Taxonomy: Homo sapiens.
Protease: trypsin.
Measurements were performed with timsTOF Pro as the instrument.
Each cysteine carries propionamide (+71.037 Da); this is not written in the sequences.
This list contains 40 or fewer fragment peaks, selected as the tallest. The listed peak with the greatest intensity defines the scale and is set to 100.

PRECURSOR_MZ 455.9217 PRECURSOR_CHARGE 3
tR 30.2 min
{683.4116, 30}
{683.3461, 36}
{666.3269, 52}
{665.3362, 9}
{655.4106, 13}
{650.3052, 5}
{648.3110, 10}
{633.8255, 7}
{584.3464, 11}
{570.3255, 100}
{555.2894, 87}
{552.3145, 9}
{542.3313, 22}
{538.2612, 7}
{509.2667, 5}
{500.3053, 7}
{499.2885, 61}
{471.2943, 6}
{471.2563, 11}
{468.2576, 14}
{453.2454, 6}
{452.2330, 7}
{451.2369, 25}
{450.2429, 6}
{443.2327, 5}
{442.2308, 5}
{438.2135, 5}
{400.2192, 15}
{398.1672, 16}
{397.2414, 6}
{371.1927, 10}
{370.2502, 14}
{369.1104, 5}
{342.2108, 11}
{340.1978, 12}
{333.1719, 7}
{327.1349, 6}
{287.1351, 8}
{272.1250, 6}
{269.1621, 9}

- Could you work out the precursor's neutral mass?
  Mass (neutral) 1364.743 Da, computed as (m/z − 1.00728) × 3.

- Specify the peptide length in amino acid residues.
  13 residues in total.

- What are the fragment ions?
  269.16 -> y(2) +LH; 340.20 -> y(3) +A; 468.26 -> y(4) +Q; 555.29 -> y(5) +S; 683.35 -> y(6) +Q; 370.25 -> b(4); 499.29 -> b(5) +E; 570.33 -> b(6) +A; 683.41 -> b(7) +L; 342.21 -> b(7)++; 451.24 -> y(4)-NH3; 538.26 -> y(5)-NH3; 665.34 -> y(6)-H2O; 666.33 -> y(6)-NH3; 333.17 -> y(6)-H2O++; 552.31 -> b(6)-H2O; 471.29 -> a(5); 542.33 -> a(6); 655.41 -> a(7); 450.24 -> parent-NH3+++; 287.14 -> internal-SQA; 371.19 -> internal-AAVE; 400.22 -> internal-ALQS; 442.23 -> internal-EALQ

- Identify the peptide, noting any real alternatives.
  KAAVEALQSQALH
Chance of being right: 99%